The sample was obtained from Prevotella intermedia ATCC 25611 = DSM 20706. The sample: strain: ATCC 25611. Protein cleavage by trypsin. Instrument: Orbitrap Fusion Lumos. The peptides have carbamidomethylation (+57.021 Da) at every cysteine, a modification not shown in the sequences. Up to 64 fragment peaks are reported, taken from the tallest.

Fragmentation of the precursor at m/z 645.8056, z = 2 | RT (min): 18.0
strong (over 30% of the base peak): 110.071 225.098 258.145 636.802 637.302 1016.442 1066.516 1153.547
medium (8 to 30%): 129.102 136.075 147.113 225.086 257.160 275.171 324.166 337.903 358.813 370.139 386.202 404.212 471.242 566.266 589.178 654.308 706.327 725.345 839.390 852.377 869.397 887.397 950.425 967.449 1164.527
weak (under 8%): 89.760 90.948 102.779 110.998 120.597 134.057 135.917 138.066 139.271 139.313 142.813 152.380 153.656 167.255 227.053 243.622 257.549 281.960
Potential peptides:
* HSVQNASYEQK: firm, 99%
Modified residues: none
Formula: C54H83N17O20
Theoretical neutral mass: 1289.6000 Da
Mass error: -2.6 ppm
Intensity explained: 79%
Bond coverage: 9 of 10
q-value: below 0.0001
Measured neutral mass: 1289.597 Da
Residues the ladder does not order: S7-Y8
Peak assignments:
y1: 147.113
y2: 275.171
y3: 404.212
y5: 654.308
y6: 725.345
y7: 839.390
y8: 967.449
y9: 1066.516
y10: 1153.547
b2: 225.098
b3: 324.166
b5: 566.266
b6: 637.302
b8: 887.397
b9: 1016.442
y1-H2O: 129.102
y2-H2O: 257.160
y2-NH3: 258.145
y3-H2O: 386.202
y8-NH3: 950.425
b7-H2O: 706.327
b8-H2O: 869.397
prec-H2O++: 636.802
imm H: 110.071
imm Y: 136.075